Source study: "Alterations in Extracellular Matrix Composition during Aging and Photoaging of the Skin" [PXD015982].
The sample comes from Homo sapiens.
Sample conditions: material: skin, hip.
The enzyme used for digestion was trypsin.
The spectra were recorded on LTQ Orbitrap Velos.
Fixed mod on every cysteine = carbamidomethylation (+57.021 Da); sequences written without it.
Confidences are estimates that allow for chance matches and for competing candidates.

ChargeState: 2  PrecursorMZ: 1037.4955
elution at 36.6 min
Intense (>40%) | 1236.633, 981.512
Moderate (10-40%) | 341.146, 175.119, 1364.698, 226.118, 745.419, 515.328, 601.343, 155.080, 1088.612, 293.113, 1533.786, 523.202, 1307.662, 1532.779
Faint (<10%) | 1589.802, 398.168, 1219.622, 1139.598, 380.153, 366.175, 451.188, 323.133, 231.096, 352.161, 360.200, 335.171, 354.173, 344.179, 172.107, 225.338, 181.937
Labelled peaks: int. PG = 155.080; y1 = 175.119; int. PGA = 226.118; int. PGAD = 341.146; b5-H2O = 352.161; y3 = 360.200; int. PGADG = 398.168; y6 = 601.343; y10 = 981.512; y13-NH3 = 1219.622; y13 = 1236.633; y14 = 1307.662; y15 = 1364.698; y17 = 1532.779; y17 M+1 = 1533.786; y18 = 1589.802
Proposed sequence: GSPGADGPAGAPGTPGPQ(+0.98)GIAGQR
Assignment confidence: strong
Mods: deamidation on Q18
Precursor error: -5.3 ppm
Share of listed intensity explained: 74%
Backbone bonds with an ion: 9 of 23
From protein: Collagen alpha-1(I) chain (COL1A1, P02452)
Precursor neutral mass: 2072.976 Da
Residues the ladder does not order: G1-D6, P8-A9, P12-T14, P15-Q18, G19-A21, G22-Q23